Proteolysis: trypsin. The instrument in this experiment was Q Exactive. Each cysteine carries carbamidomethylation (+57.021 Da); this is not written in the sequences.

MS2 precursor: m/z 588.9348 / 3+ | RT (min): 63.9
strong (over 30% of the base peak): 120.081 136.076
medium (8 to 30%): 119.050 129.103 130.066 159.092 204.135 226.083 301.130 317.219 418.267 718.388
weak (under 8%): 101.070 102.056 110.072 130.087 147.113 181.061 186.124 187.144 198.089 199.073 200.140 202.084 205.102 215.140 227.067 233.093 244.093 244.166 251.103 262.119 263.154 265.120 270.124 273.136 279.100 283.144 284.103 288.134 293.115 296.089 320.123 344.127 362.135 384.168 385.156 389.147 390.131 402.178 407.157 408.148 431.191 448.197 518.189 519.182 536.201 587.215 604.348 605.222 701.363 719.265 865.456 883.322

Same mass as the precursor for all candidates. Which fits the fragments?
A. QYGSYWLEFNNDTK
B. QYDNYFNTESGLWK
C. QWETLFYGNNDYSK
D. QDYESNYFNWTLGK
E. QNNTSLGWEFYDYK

D.

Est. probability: 99%
Peak annotations: [(101.070, "a1"), (102.056, "imm. E"), (120.081, "imm. F"), (129.103, "y1-H2O"), (130.087, "y1-NH3"), (136.076, "imm. Y"), (147.113, "y1"), (159.092, "imm. W"), (186.124, "y2-H2O"), (187.144, "internal TL-CO"), (202.084, "internal SN"), (204.135, "y2"), (215.140, "internal TL"), (226.083, "b2-H2O"), (227.067, "b2-NH3"), (244.093, "b2"), (251.103, "internal DY-CO"), (262.119, "internal FN"), (265.120, "internal YE-CO"), (270.124, "internal WT-H2O"), (273.136, "internal NW-CO"), (279.100, "internal DY"), (288.134, "internal WT"), (293.115, "internal YE"), (301.130, "internal NW"), (317.219, "y3"), (384.168, "internal NWT-H2O"), (389.147, "b3-H2O"), (390.131, "b3-NH3"), (402.178, "internal NWT"), (407.157, "b3"), (418.267, "y4"), (448.197, "internal FNW"), (518.189, "b4-H2O"), (536.201, "b4"), (604.348, "y5"), (605.222, "b5-H2O"), (701.363, "y6-NH3"), (718.388, "y6"), (719.265, "b6-H2O"), (865.456, "y7")]